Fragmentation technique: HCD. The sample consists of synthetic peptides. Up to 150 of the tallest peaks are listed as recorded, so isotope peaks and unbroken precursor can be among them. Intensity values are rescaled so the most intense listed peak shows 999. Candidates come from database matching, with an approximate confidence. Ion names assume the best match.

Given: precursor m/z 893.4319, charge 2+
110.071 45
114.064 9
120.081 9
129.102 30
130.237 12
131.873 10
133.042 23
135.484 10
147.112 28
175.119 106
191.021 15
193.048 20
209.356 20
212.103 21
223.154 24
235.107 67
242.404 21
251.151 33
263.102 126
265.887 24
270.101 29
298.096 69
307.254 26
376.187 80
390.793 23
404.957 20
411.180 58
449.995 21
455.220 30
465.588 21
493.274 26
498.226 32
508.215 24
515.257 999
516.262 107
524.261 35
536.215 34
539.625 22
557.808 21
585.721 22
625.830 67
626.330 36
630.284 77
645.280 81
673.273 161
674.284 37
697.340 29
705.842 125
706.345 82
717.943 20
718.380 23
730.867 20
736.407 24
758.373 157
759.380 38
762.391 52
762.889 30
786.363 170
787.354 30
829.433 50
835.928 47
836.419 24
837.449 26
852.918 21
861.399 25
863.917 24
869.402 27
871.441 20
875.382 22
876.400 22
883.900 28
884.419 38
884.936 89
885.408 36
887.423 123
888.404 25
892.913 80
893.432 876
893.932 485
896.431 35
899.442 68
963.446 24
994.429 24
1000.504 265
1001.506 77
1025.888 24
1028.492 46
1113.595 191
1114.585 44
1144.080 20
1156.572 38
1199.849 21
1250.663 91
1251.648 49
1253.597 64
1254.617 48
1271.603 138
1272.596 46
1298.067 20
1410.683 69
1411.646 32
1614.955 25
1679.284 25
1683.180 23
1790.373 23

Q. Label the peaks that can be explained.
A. 110.07 [imm(H)] | 120.08 [imm(F)] | 133.04 [imm(C(cam))] | 175.12 [y1] | 212.10 [internal PN] | 223.15 [internal HL-CO] | 235.11 [a2] | 251.15 [internal HL] | 263.10 [b2] | 270.10 [internal C[+57.0215]H-CO] | 298.10 [internal C[+57.0215]H] | 376.19 [b3] | 411.18 [internal IC[+57.0215]H] | 493.27 [internal HLLE] | 498.23 [y4-NH3] | 515.26 [y4] | 516.26 [y4 M+1] | 536.22 [b4] | 625.83 [y10^2] | 626.33 [y10^2 M+1] | 630.28 [y5] | 645.28 [a5] | 673.27 [b5] | 697.34 [y11-NH3^2] | 705.84 [y11^2] | 706.35 [y11^2 M+1] | 758.37 [y6] | 759.38 [y6 M+1] | 762.39 [y12^2] | 762.89 [y12^2 M+1] | 786.36 [b6] | 835.93 [y13^2] | 869.40 [y7-H2O] | 884.42 [p-H2O^2] | 884.94 [p-NH3^2] | 887.42 [y7] | 893.43 [p^2] | 893.93 [p^2 M+1] | 899.44 [b7] | 1000.50 [y8] | 1001.51 [y8 M+1] | 1028.49 [b8] | 1113.60 [y9] | 1156.57 [b9] | 1250.66 [y10] | 1253.60 [b10-H2O] | 1271.60 [b10] | 1272.60 [b10 M+1] | 1410.68 [y11]

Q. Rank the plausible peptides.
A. DFIC[+57.0215]HLLEKDPNER
Confidence: secure, 99%

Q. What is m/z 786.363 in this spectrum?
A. m/z 786.363: b6, the first 6 residues (DFICHL), charge 1+.

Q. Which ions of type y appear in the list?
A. y1, y4, y5, y6, y7, y8, y9, y10, y11, y12 and y13.

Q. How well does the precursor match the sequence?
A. The calculated m/z equals 893.4331; accordingly, the error equals -1.3 ppm.